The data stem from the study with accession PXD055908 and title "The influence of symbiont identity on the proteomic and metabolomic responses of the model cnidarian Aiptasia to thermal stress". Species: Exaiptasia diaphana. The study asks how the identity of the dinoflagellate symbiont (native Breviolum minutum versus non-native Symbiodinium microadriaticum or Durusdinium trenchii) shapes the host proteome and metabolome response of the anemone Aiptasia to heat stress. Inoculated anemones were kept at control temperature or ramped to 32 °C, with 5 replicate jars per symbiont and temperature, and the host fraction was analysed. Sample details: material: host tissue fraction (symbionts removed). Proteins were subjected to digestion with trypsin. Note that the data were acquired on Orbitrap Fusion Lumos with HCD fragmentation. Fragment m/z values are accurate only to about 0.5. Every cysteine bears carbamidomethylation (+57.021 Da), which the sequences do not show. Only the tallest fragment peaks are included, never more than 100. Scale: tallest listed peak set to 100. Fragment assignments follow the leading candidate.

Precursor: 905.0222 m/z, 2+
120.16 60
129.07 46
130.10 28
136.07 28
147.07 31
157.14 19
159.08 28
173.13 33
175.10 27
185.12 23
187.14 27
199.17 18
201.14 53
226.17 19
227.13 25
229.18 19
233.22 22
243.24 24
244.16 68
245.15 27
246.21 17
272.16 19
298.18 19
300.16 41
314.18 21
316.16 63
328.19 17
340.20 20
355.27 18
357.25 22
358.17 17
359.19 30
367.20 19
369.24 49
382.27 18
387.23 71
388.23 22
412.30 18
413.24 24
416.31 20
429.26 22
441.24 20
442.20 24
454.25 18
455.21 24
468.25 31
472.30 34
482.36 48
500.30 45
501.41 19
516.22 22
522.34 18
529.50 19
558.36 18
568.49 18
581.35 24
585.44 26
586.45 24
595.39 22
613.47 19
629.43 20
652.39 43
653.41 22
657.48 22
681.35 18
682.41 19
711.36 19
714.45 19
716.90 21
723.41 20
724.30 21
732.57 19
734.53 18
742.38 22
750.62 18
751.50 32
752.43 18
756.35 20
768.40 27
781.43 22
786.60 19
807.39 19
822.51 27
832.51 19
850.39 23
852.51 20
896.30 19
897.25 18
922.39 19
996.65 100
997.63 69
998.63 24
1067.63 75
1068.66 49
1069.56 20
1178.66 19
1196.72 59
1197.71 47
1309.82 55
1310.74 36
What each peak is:
y1	147.07
y2	246.21
y4	416.31
y5	529.50
y6	657.48
y7	786.60
y9	996.65
y10	1067.63
y11	1196.72
y12	1309.82
b2	201.14
b3	316.16
b4	387.23
b5	500.30
b6	613.47
b7	742.38
y1-H2O	129.07
y2-NH3	229.18
y11-H2O	1178.66
b3-H2O	298.18
b4-H2O	369.24
b5-H2O	482.36
b6-H2O	595.39
a2	173.13
a4	359.19
a5	472.30
a6	585.44
a7	714.45
p-H2O^2	896.30
b4 iso1	388.23
b5 iso1	501.41
y9 iso1	997.63
y10 iso1	1068.66
y11 iso1	1197.71
y12 iso1	1310.74
Sequence: SLDALLEAPIEQLAVVK
Est. probability: 99%
Modifications: none
Chemical formula: C82H141N19O26
Error: +0.2 ppm
Explained intensity: 46%
Organism: Exaiptasia diaphana
Residues whose order the peaks leave open: S1-L2, P9-I10, A14-V15